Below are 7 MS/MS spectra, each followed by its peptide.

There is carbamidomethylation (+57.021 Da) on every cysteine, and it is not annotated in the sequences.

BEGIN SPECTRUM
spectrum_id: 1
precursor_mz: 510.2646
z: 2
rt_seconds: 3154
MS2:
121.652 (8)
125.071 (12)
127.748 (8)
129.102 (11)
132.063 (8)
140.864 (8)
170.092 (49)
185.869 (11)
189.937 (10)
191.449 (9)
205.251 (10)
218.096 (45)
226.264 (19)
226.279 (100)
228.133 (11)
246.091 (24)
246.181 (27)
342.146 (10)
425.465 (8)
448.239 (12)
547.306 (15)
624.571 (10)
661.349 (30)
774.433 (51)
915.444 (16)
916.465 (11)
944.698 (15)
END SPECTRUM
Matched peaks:
y2 +VK: 246.181
y4 +SD: 448.239
y5 +V: 547.306
y6 +N: 661.349
y7 +L: 774.433
b2 +NM: 246.091
y1-H2O: 129.102
b3-NH3: 342.146
a2: 218.096
Top hit: NMLNVSDVK
Posterior probability: 99%
PTMs: none; Mass error: +2.9 ppm; Order not shown by the fragments: N1-M2, S6-D7, V8-K9

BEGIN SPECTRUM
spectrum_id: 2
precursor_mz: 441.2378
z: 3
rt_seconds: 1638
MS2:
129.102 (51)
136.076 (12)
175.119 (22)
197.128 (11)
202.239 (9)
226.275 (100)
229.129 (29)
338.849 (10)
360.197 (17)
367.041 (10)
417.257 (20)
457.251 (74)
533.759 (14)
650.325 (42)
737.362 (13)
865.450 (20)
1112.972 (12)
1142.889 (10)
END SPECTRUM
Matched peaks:
y1 +R: 175.119
y4 +AGG: 360.197
y5 +P: 457.251
y5++: 229.129
b6: 650.325
b7 +S: 737.362
b8 +K: 865.450
a2: 197.128
Top hit: [-17.0265]-QLGRPDSKPAGGR
Posterior probability: 90%
PTMs: cyclisation to pyroglutamate on the N-terminus; Mass error: +1.3 ppm; Order not shown by the fragments: Q1-D6, A10-G12

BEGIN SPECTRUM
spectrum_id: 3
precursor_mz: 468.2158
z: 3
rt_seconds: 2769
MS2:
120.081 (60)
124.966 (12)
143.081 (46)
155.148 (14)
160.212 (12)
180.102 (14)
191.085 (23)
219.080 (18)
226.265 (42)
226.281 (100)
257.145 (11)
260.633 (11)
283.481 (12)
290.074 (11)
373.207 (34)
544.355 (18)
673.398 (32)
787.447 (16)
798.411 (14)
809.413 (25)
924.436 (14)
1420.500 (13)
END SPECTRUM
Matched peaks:
y3 +PEK: 373.207
y7: 809.413
y8 +D: 924.436
b2 +SM: 219.080
a2: 191.085
Top hit: SMLM[+15.9949]DAVEHPEK
Posterior probability: 90%
PTMs: oxidation on M4; Mass error: -0.9 ppm; Order not shown by the fragments: S1-M2, L3-M4, A6-H9, P10-K12

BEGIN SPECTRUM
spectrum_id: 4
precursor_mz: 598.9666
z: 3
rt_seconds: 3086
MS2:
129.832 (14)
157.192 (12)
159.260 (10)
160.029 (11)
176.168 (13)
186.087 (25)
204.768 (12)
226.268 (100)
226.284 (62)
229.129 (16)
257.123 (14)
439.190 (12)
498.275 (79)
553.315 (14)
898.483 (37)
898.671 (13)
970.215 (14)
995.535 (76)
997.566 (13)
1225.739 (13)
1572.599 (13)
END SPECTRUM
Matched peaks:
y5: 553.315
y8 +PTF: 898.483
y9 +P: 995.535
y9++: 498.275
b3 +GAG: 186.087
b4 +A: 257.123
b6-H2O: 439.190
a4: 229.129
Top hit: GAGAAEGGASAPPTFAGIHR
Posterior probability: 90%
PTMs: none; Mass error: -1.6 ppm; Order not shown by the fragments: G1-G3, A5-A11, P13-F15, A16-R20

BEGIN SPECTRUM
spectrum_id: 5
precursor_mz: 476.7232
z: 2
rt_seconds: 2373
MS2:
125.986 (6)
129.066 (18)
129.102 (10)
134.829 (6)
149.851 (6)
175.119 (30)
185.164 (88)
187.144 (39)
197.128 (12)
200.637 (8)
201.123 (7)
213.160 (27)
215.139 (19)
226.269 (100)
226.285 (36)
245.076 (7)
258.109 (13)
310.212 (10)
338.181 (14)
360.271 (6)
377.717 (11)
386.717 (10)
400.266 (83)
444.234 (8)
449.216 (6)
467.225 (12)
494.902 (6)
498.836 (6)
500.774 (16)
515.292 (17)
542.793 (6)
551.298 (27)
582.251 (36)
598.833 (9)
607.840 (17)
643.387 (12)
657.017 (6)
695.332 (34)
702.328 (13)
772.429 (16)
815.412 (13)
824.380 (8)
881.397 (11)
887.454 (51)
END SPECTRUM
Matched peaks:
y1 +R: 175.119
y2 +Y: 338.181
y3 +E: 467.225
y4 +D: 582.251
y5 +L: 695.332
y6 +E: 824.380
y7 +G: 881.397
b2 +AG: 129.066
b3 +E: 258.109
y3-H2O: 449.216
Top hit: AGELDEYR
Posterior probability: 99%
PTMs: none; Mass error: +2.2 ppm; Order not shown by the fragments: none

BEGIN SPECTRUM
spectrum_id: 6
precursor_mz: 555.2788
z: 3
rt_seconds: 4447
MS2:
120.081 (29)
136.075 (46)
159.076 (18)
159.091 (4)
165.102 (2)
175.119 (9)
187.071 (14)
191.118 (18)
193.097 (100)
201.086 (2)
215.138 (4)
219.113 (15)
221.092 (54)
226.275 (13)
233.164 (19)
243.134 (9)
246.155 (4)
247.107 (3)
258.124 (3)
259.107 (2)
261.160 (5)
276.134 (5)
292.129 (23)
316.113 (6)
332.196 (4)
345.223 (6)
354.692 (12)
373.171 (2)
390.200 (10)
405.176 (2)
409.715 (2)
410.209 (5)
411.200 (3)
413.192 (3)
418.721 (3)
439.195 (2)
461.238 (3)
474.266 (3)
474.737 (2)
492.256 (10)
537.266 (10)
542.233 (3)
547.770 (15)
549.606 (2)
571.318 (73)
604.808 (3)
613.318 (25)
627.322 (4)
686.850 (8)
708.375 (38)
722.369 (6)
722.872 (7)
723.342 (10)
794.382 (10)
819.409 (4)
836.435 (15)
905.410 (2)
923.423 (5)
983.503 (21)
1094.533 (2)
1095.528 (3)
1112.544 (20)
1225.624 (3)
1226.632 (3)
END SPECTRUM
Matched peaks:
y1 +R: 175.119
y2 +A: 246.155
y3 +V: 345.223
y4 +E: 474.266
y5 +P: 571.318
y6 +H: 708.375
y6++: 354.692
y7 +Q: 836.435
y7++: 418.721
y8 +F: 983.503
y8++: 492.256
y9 +E: 1112.544
y10 +I: 1225.624
y10++: 613.318
y11++ +F: 686.850
y12++ +A: 722.369
b2 +GY: 221.092
b3 +A: 292.129
b4 +F: 439.195
y7-NH3: 819.409
y7-H2O++: 409.715
y7-NH3++: 410.209
y9-H2O: 1094.533
y9-NH3: 1095.528
y9-H2O++: 547.770
y10-NH3++: 604.808
a2: 193.097
a4: 411.200
p-NH3+++: 549.606
AF-CO internal: 191.118
IE-CO internal: 215.138
AF internal: 219.113
FI-CO internal: 233.164
IE internal: 243.134
FI internal: 261.160
FQ internal: 276.134
AFI internal: 332.196
FIE internal: 390.200
EFQ internal: 405.176
FQH internal: 413.192
AFIE internal: 461.238
FIEF internal: 537.266
EFQH internal: 542.233
Imm-F: 120.081
Imm-Y: 136.075
y12++ 13C: 722.872
y10 13C: 1226.632
Top hit: GYAFIEFQHPEVAR
Posterior probability: 99%
PTMs: none; Mass error: -0.5 ppm; Order not shown by the fragments: G1-Y2

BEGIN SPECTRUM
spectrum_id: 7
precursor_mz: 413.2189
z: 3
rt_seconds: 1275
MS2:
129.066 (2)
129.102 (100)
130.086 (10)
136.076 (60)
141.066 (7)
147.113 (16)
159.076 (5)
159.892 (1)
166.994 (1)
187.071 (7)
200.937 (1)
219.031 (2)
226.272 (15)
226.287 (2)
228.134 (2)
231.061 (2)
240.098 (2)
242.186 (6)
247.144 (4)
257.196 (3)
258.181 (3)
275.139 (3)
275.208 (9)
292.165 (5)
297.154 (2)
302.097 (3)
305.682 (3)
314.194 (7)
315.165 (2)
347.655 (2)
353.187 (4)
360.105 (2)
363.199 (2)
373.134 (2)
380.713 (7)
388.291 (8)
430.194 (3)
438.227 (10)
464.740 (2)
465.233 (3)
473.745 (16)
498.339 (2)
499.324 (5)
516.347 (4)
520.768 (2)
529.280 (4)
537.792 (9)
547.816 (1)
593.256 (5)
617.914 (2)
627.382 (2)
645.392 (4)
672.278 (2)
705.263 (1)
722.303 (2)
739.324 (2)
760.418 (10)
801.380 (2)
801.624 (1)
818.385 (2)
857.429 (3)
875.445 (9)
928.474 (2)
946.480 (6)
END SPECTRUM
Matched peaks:
y1 +K: 147.113
y2 +K: 275.208
y3 +L: 388.291
y4 +Q: 516.347
y5 +E: 645.392
y6 +D: 760.418
y6++: 380.713
y7 +D: 875.445
y7++: 438.227
y8 +A: 946.480
y8++: 473.745
y9++ +K: 537.792
b2 +YK: 292.165
b3 +A: 363.199
b5 +DD: 593.256
b6 +E: 722.303
y1-H2O: 129.102
y1-NH3: 130.086
y2-H2O: 257.196
y2-NH3: 258.181
y4-H2O: 498.339
y4-NH3: 499.324
y5-H2O: 627.382
y5-H2O++: 314.194
y7-H2O: 857.429
y8-H2O: 928.474
y8-H2O++: 464.740
y8-NH3++: 465.233
y9-NH3++: 529.280
b2-NH3: 275.139
AD-CO internal: 159.076
AD internal: 187.071
DD internal: 231.061
LK internal: 242.186
ADD internal: 302.097
KAD internal: 315.165
DDE internal: 360.105
DEQ internal: 373.134
KADD internal: 430.194
Imm-Y: 136.076
Top hit: YKADDEQLKK
Posterior probability: 99%
PTMs: none; Mass error: -0.1 ppm; Order not shown by the fragments: none

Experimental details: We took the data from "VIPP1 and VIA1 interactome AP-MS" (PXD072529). Species in the dataset: Synechocystis sp. PCC 6803 and Chlamydomonas reinhardtii. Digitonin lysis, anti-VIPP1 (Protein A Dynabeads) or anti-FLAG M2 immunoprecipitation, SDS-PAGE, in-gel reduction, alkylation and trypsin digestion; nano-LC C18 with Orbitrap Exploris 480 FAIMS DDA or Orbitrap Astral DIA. Conditions of this sample: extract: co-immunoprecipitation eluate, in-gel trypsin digest. Proteolytic enzyme: trypsin. Which fragmentation method? HCD.